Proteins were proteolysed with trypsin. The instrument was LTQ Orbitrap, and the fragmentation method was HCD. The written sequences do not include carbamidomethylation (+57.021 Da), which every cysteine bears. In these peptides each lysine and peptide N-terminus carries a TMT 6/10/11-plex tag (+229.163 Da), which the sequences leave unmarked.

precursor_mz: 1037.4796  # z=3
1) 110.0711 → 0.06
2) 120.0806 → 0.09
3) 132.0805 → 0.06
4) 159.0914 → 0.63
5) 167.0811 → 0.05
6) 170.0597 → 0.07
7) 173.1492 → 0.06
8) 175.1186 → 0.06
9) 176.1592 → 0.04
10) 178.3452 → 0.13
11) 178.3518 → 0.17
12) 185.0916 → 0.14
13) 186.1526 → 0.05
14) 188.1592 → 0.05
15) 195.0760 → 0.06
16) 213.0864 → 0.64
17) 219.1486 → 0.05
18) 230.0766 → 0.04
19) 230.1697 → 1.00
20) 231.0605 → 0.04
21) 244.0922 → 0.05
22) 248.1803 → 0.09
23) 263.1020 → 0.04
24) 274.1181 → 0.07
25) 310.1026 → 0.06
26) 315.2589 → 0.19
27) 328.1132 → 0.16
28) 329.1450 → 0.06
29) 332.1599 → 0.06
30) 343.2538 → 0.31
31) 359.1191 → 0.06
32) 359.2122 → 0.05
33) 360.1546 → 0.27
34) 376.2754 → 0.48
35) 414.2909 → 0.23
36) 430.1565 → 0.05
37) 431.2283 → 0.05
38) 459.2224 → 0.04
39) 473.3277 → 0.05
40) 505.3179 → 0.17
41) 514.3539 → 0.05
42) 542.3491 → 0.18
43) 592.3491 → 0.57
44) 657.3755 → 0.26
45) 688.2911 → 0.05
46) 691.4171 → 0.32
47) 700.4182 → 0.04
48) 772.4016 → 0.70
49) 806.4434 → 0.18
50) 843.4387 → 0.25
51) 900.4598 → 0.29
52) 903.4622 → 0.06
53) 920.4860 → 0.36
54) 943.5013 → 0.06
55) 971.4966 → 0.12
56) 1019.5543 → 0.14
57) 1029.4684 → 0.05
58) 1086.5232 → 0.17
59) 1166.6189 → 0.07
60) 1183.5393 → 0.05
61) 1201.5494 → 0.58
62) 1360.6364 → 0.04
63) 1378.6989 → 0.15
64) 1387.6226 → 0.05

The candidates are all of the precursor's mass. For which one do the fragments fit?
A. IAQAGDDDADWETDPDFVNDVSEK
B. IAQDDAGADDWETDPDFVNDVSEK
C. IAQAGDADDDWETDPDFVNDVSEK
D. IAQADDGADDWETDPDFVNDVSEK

Result: B, IAQDDAGADDWETDPDFVNDVSEK.

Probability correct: 0.99
Explained peaks: 230.1697 intact tag | 772.4016 b5 | 213.0864 int DP | 159.0914 Imm-W | 1201.5494 b10 | 592.3491 y3 | 376.2754 y1 | 920.4860 y6 | 691.4171 y4 | 343.2538 b1 | 900.4598 b7 | 360.1546 int PDF | 657.3755 b4 | 843.4387 b6 | 414.2909 b2 | 315.2589 a1 | 806.4434 y5 | 542.3491 b3 | 1086.5232 b9 | 505.3179 y2 | 328.1132 int DPD | 1378.6989 y10 | 185.0916 int DP-28 | 1019.5543 y7 | 971.4966 b8 | 120.0806 Imm-F | 1166.6189 y8 | 943.5013 a8 | 359.1191 int QDD | 329.1450 int VND | 903.4622 y6-17 | 688.2911 int PDFVND | 1387.6226 b11 | 514.3539 a3 | 430.1565 int AQDD | 1183.5393 b10-18 | 244.0922 int QD | 230.0766 int ND | 459.2224 int PDFV | 231.0605 int DD | 263.1020 int DF